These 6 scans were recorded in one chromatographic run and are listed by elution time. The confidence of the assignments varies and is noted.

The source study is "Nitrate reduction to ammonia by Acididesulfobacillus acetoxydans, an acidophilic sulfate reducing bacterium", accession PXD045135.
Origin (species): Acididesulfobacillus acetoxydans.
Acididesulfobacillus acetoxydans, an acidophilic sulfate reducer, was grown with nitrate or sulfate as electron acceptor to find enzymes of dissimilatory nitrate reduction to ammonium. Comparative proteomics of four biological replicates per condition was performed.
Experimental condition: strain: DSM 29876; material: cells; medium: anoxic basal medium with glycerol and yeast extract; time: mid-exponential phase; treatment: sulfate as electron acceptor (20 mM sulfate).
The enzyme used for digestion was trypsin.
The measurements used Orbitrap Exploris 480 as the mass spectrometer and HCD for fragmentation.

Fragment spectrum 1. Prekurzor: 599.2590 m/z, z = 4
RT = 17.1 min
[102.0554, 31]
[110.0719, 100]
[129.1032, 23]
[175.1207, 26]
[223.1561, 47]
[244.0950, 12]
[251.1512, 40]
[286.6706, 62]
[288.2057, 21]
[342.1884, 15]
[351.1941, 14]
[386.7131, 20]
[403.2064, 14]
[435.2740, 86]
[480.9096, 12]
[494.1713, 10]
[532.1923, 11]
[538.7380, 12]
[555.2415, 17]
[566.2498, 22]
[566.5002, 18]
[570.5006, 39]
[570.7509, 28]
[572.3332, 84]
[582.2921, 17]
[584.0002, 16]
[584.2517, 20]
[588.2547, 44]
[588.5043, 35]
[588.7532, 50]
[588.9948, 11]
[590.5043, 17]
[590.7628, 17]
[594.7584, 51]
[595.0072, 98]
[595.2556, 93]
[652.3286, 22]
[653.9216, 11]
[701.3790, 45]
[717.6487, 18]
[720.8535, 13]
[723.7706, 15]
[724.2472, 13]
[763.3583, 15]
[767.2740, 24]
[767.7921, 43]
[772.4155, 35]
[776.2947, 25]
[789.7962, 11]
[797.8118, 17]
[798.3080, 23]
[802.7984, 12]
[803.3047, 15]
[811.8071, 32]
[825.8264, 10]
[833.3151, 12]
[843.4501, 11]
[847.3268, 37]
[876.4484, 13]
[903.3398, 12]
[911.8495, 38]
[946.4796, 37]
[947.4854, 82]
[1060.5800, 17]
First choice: DQAQDQETHGGATSSAAEHFLR and a calcium ion in place of two protons (+37.947 Da), position not fixed by the fragments
Probability correct: 40%
Could also be: none
Assignments:
[102.0554, 31] E immonium
[110.0719, 100] H immonium
[129.1032, 23] ?
[175.1207, 26] y1
[223.1561, 47] ?
[244.0950, 12] b2
[251.1512, 40] ?
[286.6706, 62] y4^2+
[288.2057, 21] y2
[342.1884, 15] y5-H2O^2+
[351.1941, 14] y5^2+
[386.7131, 20] y6^2+
[403.2064, 14] ?
[435.2740, 86] y3
[480.9096, 12] y14^3+
[494.1713, 10] ?
[532.1923, 11] ?
[538.7380, 12] ?
[555.2415, 17] ?
[566.2498, 22] ?
[566.5002, 18] ?
[570.5006, 39] y21^4+
[570.7509, 28] y21^4+ isotope
[572.3332, 84] y4
[582.2921, 17] ?
[584.0002, 16] ?
[584.2517, 20] ?
[588.2547, 44] ?
[588.5043, 35] ?
[588.7532, 50] ?
[588.9948, 11] ?
[590.5043, 17] ?
[590.7628, 17] ?
[594.7584, 51] precursor-H2O^4+
[595.0072, 98] precursor-NH3^4+
[595.2556, 93] precursor-NH3^4+ isotope
[652.3286, 22] y13^2+
[653.9216, 11] b19^3+
[701.3790, 45] y5
[717.6487, 18] y20^3+
[720.8535, 13] y14^2+
[723.7706, 15] b14-H2O^2+
[724.2472, 13] ?
[763.3583, 15] ?
[767.2740, 24] ?
[767.7921, 43] ?
[772.4155, 35] y6
[776.2947, 25] b15^2+
[789.7962, 11] ?
[797.8118, 17] ?
[798.3080, 23] ?
[802.7984, 12] b16-H2O^2+
[803.3047, 15] b16-NH3^2+
[811.8071, 32] b16^2+
[825.8264, 10] ?
[833.3151, 12] ?
[843.4501, 11] y7
[847.3268, 37] b17^2+
[876.4484, 13] ?
[903.3398, 12] b18-NH3^2+
[911.8495, 38] b18^2+
[946.4796, 37] ?
[947.4854, 82] ?
[1060.5800, 17] ?

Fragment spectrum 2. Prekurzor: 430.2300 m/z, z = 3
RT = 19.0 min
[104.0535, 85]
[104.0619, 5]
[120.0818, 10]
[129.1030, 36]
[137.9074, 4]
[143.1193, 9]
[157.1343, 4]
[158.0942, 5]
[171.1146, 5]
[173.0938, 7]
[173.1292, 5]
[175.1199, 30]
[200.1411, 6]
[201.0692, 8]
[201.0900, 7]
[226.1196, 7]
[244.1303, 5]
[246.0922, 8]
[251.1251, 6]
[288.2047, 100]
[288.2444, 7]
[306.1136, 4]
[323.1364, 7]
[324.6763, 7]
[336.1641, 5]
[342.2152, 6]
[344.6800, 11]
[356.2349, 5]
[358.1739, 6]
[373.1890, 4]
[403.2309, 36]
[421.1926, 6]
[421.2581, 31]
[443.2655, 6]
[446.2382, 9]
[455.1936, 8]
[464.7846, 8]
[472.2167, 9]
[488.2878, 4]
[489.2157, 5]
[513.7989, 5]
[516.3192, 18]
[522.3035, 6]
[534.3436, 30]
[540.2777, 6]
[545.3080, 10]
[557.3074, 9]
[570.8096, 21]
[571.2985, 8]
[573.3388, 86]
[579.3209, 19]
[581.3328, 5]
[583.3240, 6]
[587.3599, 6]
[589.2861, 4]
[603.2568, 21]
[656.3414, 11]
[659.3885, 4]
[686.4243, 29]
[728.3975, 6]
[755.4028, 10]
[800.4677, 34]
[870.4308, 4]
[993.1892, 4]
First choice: MNDKNIGLDLR
Probability correct: 99%
Could also be: none
Assignments:
[104.0535, 85] M immonium
[104.0619, 5] ?
[120.0818, 10] ?
[129.1030, 36] ?
[137.9074, 4] ?
[143.1193, 9] int IG-CO
[157.1343, 4] ?
[158.0942, 5] y1-NH3
[171.1146, 5] int IG
[173.0938, 7] ?
[173.1292, 5] ?
[175.1199, 30] y1
[200.1411, 6] ?
[201.0692, 8] ?
[201.0900, 7] ?
[226.1196, 7] ?
[244.1303, 5] int DK
[246.0922, 8] b2
[251.1251, 6] ?
[288.2047, 100] y2
[288.2444, 7] ?
[306.1136, 4] ?
[323.1364, 7] ?
[324.6763, 7] ?
[336.1641, 5] ?
[342.2152, 6] ?
[344.6800, 11] ?
[356.2349, 5] ?
[358.1739, 6] int NDK
[373.1890, 4] ?
[403.2309, 36] y3
[421.1926, 6] ?
[421.2581, 31] ?
[443.2655, 6] ?
[446.2382, 9] ?
[455.1936, 8] ?
[464.7846, 8] y8^2+
[472.2167, 9] int NDKN
[488.2878, 4] ?
[489.2157, 5] b4
[513.7989, 5] ?
[516.3192, 18] y4
[522.3035, 6] y9^2+
[534.3436, 30] ?
[540.2777, 6] ?
[545.3080, 10] ?
[557.3074, 9] ?
[570.8096, 21] y10-NH3^2+
[571.2985, 8] ?
[573.3388, 86] y5
[579.3209, 19] y10^2+
[581.3328, 5] ?
[583.3240, 6] ?
[587.3599, 6] ?
[589.2861, 4] ?
[603.2568, 21] b5
[656.3414, 11] ?
[659.3885, 4] ?
[686.4243, 29] y6
[728.3975, 6] ?
[755.4028, 10] ?
[800.4677, 34] y7
[870.4308, 4] ?
[993.1892, 4] ?

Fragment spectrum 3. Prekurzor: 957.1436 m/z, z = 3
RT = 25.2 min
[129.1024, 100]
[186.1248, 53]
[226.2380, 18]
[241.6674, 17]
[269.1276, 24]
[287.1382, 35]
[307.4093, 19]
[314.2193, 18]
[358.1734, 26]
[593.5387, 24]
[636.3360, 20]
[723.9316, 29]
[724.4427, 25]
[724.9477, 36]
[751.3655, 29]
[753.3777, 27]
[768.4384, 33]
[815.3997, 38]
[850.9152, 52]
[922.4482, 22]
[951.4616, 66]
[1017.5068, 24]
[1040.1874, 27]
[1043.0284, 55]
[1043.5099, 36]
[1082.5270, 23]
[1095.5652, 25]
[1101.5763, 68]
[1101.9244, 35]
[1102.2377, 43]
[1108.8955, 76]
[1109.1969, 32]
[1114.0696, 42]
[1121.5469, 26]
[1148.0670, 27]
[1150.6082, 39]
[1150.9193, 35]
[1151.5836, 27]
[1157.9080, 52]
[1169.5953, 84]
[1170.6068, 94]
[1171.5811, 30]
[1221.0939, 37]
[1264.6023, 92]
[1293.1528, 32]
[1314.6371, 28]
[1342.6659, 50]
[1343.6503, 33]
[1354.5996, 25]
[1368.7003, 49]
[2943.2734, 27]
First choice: GKGVSFMEN(deam)AVGWHGAAPNAEQGQQGLK
Probability correct: 85%
Could also be: none
Assignments:
[129.1024, 100] y1-H2O
[186.1248, 53] b2
[226.2380, 18] ?
[241.6674, 17] ?
[269.1276, 24] ?
[287.1382, 35] ?
[307.4093, 19] ?
[314.2193, 18] ?
[358.1734, 26] ?
[593.5387, 24] ?
[636.3360, 20] ?
[723.9316, 29] ?
[724.4427, 25] ?
[724.9477, 36] ?
[751.3655, 29] b14^2+
[753.3777, 27] y15^2+
[768.4384, 33] ?
[815.3997, 38] b16^2+
[850.9152, 52] b17^2+
[922.4482, 22] ?
[951.4616, 66] precursor-NH3^3+
[1017.5068, 24] y20^2+
[1040.1874, 27] ?
[1043.0284, 55] ?
[1043.5099, 36] ?
[1082.5270, 23] ?
[1095.5652, 25] ?
[1101.5763, 68] ?
[1101.9244, 35] ?
[1102.2377, 43] ?
[1108.8955, 76] ?
[1109.1969, 32] ?
[1114.0696, 42] ?
[1121.5469, 26] b11
[1148.0670, 27] ?
[1150.6082, 39] ?
[1150.9193, 35] ?
[1151.5836, 27] y11-H2O
[1157.9080, 52] ?
[1169.5953, 84] y11
[1170.6068, 94] y11 isotope
[1171.5811, 30] ?
[1221.0939, 37] y23^2+
[1264.6023, 92] y24^2+
[1293.1528, 32] ?
[1314.6371, 28] ?
[1342.6659, 50] y26^2+
[1343.6503, 33] ?
[1354.5996, 25] ?
[1368.7003, 49] y14
[2943.2734, 27] ?

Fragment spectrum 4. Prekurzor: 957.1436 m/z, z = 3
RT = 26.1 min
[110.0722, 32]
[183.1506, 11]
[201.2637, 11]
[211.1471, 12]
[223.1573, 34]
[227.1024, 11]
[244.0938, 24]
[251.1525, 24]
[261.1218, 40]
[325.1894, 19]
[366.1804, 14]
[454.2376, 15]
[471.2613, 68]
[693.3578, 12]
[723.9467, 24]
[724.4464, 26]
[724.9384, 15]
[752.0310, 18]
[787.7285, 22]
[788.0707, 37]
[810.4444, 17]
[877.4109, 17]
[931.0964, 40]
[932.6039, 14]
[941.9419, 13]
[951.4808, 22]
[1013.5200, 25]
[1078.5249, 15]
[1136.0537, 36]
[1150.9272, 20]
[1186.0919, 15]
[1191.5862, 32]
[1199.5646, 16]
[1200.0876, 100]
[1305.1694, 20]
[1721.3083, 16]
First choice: HIDVLN(deam)NRLKYISDNNDMNQPLNQ
Probability correct: 45%
Could also be: HIDVLNNRLKYISDN(deam)NDMNQPLNQ (prob. 10%); HIDVLNNRLKYISDNN(deam)DMNQPLNQ (prob. 10%); HIDVLNN(deam)RLKYISDNNDMNQPLNQ (prob. 10%)
The peaks do not settle the modification site.
Assignments under the best match:
[110.0722, 32] H immonium
[183.1506, 11] int PL-CO
[201.2637, 11] ?
[211.1471, 12] int PL
[223.1573, 34] a2
[227.1024, 11] ?
[244.0938, 24] y2-NH3
[251.1525, 24] b2
[261.1218, 40] y2
[325.1894, 19] int PLN
[366.1804, 14] b3
[454.2376, 15] y4-NH3
[471.2613, 68] y4
[693.3578, 12] b6
[723.9467, 24] ?
[724.4464, 26] ?
[724.9384, 15] ?
[752.0310, 18] ?
[787.7285, 22] ?
[788.0707, 37] ?
[810.4444, 17] ?
[877.4109, 17] ?
[931.0964, 40] ?
[932.6039, 14] ?
[941.9419, 13] ?
[951.4808, 22] ?
[1013.5200, 25] b17^2+
[1078.5249, 15] ?
[1136.0537, 36] b19^2+
[1150.9272, 20] ?
[1186.0919, 15] ?
[1191.5862, 32] ?
[1199.5646, 16] ?
[1200.0876, 100] b20^2+
[1305.1694, 20] ?
[1721.3083, 16] ?

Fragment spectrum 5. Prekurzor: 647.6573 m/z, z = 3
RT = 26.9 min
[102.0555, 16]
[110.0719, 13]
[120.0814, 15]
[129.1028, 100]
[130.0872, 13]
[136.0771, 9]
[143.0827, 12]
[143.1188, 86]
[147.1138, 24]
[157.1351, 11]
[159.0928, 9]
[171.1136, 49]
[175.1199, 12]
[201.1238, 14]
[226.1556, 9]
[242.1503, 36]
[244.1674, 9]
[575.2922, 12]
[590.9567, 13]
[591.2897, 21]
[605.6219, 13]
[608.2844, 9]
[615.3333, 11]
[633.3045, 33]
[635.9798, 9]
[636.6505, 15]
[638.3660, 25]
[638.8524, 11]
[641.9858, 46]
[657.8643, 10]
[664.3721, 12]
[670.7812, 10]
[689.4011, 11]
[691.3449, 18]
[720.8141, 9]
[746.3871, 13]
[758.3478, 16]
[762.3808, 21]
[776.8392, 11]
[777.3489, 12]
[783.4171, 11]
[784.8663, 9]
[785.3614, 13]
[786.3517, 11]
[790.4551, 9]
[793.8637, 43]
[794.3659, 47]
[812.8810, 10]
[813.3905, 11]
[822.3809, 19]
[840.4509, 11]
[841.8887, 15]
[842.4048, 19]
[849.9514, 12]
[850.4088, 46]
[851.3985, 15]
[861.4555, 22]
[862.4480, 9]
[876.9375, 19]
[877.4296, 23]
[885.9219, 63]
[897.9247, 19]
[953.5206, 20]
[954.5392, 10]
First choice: GLALAATESNMQDLVNKK with a calcium ion in place of two protons (+37.947 Da); the site is not settled
Probability correct: 40%
Could also be: none
Assignments:
[102.0555, 16] ?
[110.0719, 13] ?
[120.0814, 15] ?
[129.1028, 100] y1-H2O
[130.0872, 13] y1-NH3
[136.0771, 9] ?
[143.0827, 12] ?
[143.1188, 86] a2
[147.1138, 24] y1
[157.1351, 11] ?
[159.0928, 9] ?
[171.1136, 49] b2
[175.1199, 12] ?
[201.1238, 14] ?
[226.1556, 9] ?
[242.1503, 36] b3
[244.1674, 9] ?
[575.2922, 12] ?
[590.9567, 13] y16^3+
[591.2897, 21] y16^3+ isotope
[605.6219, 13] ?
[608.2844, 9] ?
[615.3333, 11] ?
[633.3045, 33] ?
[635.9798, 9] ?
[636.6505, 15] ?
[638.3660, 25] ?
[638.8524, 11] ?
[641.9858, 46] precursor-NH3^3+
[657.8643, 10] ?
[664.3721, 12] ?
[670.7812, 10] ?
[689.4011, 11] ?
[691.3449, 18] ?
[720.8141, 9] ?
[746.3871, 13] ?
[758.3478, 16] y13^2+
[762.3808, 21] ?
[776.8392, 11] ?
[777.3489, 12] ?
[783.4171, 11] ?
[784.8663, 9] y14-H2O^2+
[785.3614, 13] y14-NH3^2+
[786.3517, 11] ?
[790.4551, 9] ?
[793.8637, 43] y14^2+
[794.3659, 47] y14^2+ isotope
[812.8810, 10] ?
[813.3905, 11] ?
[822.3809, 19] ?
[840.4509, 11] ?
[841.8887, 15] y15-NH3^2+
[842.4048, 19] ?
[849.9514, 12] ?
[850.4088, 46] y15^2+
[851.3985, 15] ?
[861.4555, 22] ?
[862.4480, 9] ?
[876.9375, 19] ?
[877.4296, 23] ?
[885.9219, 63] y16^2+
[897.9247, 19] b17^2+
[953.5206, 20] ?
[954.5392, 10] ?

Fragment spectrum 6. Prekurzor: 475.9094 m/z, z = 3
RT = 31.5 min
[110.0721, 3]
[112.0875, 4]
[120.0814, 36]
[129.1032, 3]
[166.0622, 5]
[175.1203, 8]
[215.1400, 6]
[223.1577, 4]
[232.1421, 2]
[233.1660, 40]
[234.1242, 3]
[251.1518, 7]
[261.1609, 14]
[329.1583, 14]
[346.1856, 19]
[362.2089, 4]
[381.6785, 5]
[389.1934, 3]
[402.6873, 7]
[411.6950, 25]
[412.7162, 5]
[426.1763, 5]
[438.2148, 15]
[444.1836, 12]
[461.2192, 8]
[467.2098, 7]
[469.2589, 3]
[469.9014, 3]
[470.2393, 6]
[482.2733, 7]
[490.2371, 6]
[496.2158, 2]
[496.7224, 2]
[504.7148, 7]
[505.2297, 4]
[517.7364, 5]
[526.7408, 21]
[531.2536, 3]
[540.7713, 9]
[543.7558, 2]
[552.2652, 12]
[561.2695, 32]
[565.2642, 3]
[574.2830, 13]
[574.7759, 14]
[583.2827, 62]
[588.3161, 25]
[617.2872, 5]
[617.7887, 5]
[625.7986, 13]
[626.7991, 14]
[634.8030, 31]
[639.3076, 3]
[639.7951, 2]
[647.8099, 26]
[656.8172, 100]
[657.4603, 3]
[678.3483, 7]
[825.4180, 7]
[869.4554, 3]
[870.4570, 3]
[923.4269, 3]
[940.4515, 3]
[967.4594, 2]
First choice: IFITEPLLDNGR plus a calcium ion in place of two protons (+37.947 Da), site not determined
Probability correct: 90%
Could also be: none
Assignments:
[110.0721, 3] ?
[112.0875, 4] R-NH3 immonium
[120.0814, 36] F immonium
[129.1032, 3] ?
[166.0622, 5] ?
[175.1203, 8] y1
[215.1400, 6] int IT
[223.1577, 4] ?
[232.1421, 2] y2
[233.1660, 40] a2
[234.1242, 3] ?
[251.1518, 7] ?
[261.1609, 14] b2
[329.1583, 14] y3-NH3
[346.1856, 19] y3
[362.2089, 4] int FIT
[381.6785, 5] ?
[389.1934, 3] y10^3+
[402.6873, 7] ?
[411.6950, 25] ?
[412.7162, 5] ?
[426.1763, 5] ?
[438.2148, 15] y11^3+
[444.1836, 12] y4-NH3
[461.2192, 8] ?
[467.2098, 7] y8-H2O^2+
[469.2589, 3] ?
[469.9014, 3] precursor-H2O^3+
[470.2393, 6] ?
[482.2733, 7] ?
[490.2371, 6] ?
[496.2158, 2] ?
[496.7224, 2] ?
[504.7148, 7] ?
[505.2297, 4] ?
[517.7364, 5] y9-H2O^2+
[526.7408, 21] y9^2+
[531.2536, 3] ?
[540.7713, 9] ?
[543.7558, 2] ?
[552.2652, 12] ?
[561.2695, 32] ?
[565.2642, 3] ?
[574.2830, 13] y10-H2O^2+
[574.7759, 14] y10-NH3^2+
[583.2827, 62] y10^2+
[588.3161, 25] ?
[617.2872, 5] ?
[617.7887, 5] ?
[625.7986, 13] ?
[626.7991, 14] ?
[634.8030, 31] ?
[639.3076, 3] ?
[639.7951, 2] ?
[647.8099, 26] y11-H2O^2+
[656.8172, 100] y11^2+
[657.4603, 3] ?
[678.3483, 7] ?
[825.4180, 7] ?
[869.4554, 3] ?
[870.4570, 3] ?
[923.4269, 3] ?
[940.4515, 3] ?
[967.4594, 2] ?